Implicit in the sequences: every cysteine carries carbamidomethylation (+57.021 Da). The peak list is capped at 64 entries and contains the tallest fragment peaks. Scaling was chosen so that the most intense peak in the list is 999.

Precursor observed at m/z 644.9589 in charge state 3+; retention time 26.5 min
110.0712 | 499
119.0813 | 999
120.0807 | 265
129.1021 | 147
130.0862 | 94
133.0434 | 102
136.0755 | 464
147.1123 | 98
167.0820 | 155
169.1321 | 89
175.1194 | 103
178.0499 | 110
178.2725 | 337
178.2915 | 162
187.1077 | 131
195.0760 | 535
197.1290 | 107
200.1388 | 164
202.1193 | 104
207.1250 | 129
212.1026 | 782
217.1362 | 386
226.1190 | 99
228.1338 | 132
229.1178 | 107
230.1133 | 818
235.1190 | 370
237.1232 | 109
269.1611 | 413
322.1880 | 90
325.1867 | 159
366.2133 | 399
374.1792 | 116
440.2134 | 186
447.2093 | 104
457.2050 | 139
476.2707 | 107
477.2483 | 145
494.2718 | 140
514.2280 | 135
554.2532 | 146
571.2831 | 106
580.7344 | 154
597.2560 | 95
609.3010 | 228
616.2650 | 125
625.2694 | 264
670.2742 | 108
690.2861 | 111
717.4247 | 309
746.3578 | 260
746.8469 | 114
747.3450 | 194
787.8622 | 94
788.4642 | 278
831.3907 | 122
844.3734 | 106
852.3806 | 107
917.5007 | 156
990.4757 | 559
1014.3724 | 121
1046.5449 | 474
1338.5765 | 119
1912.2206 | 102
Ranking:
1) TQPNLDNCPFHDQPHL [0.99]
Theoretical neutral mass: 1931.8584 Da; Mass error: -1.8 ppm; Bonds covered: 10 of 15; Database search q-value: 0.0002; Source protein: Cystatin-C (CST3, P01034); Location: 102-117; Cleavage: one end was not made by the enzyme
Fragment assignments: 110.0712 -> Imm-H, 120.0807 -> Imm-F, 133.0434 -> Imm-C(cam), 202.1193 -> a2, 212.1026 -> b2-H2O, 230.1133 -> b2, 269.1611 -> y2, 325.1867 -> internal PNL, 366.2133 -> y3, 440.2134 -> internal PNLD, 447.2093 -> y7²⁺, 457.2050 -> internal NLDN, 477.2483 -> y4-NH3, 494.2718 -> y4, 554.2532 -> internal PNLDN, 609.3010 -> y5, 625.2694 -> internal PFHDQ, 690.2861 -> y11²⁺, 746.3578 -> y6, 746.8469 -> y12²⁺, 747.3450 -> y12²⁺ 13C, 852.3806 -> y14²⁺, 990.4757 -> y8

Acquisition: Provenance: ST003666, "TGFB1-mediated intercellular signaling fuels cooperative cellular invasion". The sample originates from Homo sapiens. The sample: material: conditioned medium; strain: follower subpopulation. The proteins underwent trypsin digestion. Fragmentation by HCD; spectra measured on Thermo Orbitrap Fusion Lumos Tribrid.